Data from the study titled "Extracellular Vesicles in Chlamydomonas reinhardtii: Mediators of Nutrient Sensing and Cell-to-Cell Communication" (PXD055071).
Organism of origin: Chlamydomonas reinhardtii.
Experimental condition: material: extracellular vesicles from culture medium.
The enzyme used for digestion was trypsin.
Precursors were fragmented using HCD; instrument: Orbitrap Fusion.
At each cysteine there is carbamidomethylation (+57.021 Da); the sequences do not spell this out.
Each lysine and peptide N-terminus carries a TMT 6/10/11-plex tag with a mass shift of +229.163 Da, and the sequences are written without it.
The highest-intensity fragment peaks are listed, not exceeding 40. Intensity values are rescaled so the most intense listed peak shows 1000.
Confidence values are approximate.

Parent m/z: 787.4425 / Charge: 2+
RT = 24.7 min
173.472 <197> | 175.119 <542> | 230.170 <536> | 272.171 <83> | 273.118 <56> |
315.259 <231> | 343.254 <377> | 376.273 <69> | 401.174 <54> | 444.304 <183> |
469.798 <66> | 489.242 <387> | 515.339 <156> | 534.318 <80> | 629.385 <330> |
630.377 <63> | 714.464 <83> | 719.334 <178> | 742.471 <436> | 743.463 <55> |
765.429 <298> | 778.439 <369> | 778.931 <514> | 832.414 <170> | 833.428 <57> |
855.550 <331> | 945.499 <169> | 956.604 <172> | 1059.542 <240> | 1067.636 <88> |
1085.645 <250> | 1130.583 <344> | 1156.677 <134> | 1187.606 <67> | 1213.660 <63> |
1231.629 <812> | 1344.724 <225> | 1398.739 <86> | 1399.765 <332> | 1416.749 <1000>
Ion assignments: {"y1 +R": 175.119, "y5": 489.242, "y7 +TE": 719.334, "y8 +I": 832.414, "y9 +L": 945.499, "y10 +N": 1059.542, "y11 +A": 1130.583, "y12 +T": 1231.629, "b1 +L": 343.254, "b2 +T": 444.304, "b3 +A": 515.339, "b4 +N": 629.385, "b5 +L": 742.471, "b6 +I": 855.550, "b7 +T": 956.604, "b8 +E": 1085.645, "b9 +A": 1156.677, "b12 +GAD": 1399.765, "y2-NH3": 273.118, "y4-NH3": 401.174, "b8-H2O": 1067.636, "a1": 315.259, "p-H2O^2": 778.439, "p-NH3^2": 778.931, "whole tag": 230.170}
First choice: LTANLITEAGADR
Probability: 99%
Elemental formula: C64[13C]4H117N18[15N]O23 | Calculated monoisotopic mass: 1572.8674 Da | Mass error: +1.9 ppm | Explained intensity: 75% | Species: Chlamydomonas reinhardtii | Residues whose order the peaks leave open: G10-D12